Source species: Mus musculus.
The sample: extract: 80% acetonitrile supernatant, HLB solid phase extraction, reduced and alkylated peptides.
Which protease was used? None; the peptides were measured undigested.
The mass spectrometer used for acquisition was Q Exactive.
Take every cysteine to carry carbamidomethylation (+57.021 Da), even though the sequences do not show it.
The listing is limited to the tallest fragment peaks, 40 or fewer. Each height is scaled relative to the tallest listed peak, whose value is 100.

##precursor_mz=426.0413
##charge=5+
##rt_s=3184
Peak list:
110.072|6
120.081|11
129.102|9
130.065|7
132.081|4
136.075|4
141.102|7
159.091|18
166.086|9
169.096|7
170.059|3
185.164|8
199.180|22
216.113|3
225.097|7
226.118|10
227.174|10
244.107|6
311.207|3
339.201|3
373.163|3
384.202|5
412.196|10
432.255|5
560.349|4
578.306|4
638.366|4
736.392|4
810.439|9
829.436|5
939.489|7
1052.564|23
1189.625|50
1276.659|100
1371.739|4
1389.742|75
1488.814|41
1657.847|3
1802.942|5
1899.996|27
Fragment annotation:
432.255 → y3 +KRE
560.349 → y4 +K
810.439 → y6 +SY
939.489 → y7 +E
1052.564 → y8 +L
1189.625 → y9 +H
1276.659 → y10 +S
1389.742 → y11 +L
1488.814 → y12 +V
1802.942 → y15 +AGW
1899.996 → y16 +P
227.174 → b2 +LL
638.366 → b6
1371.739 → y11-H2O
736.392 → y12-NH3++
1657.847 → y13-NH3
829.436 → y13-NH3++
199.180 → a2
141.102 → int(PA-CO)
169.096 → int(PA)
216.113 → int(GW-CO)
225.097 → int(SH)
226.118 → int(PAG)
244.107 → int(GW)
339.201 → int(LPAG)
412.196 → int(PAGW)
110.072 → imm(H)
136.075 → imm(Y)
159.091 → imm(W)
Candidate peptides:
  LLPAGWVLSHLESYKKRE (99%)
Mods: none
Elemental formula: C99H156N26O26
Monoisotopic mass: 2125.1684 Da
Precursor error: +0.8 ppm
Matched intensity: 88%
Bonds covered: 11 of 17
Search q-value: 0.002
Protein: Cytochrome c oxidase subunit 8A, mitochondrial (Cox8a, Q64445)
Position in protein: 52-69
Organism: Mus musculus
Observed mass: 2125.170 Da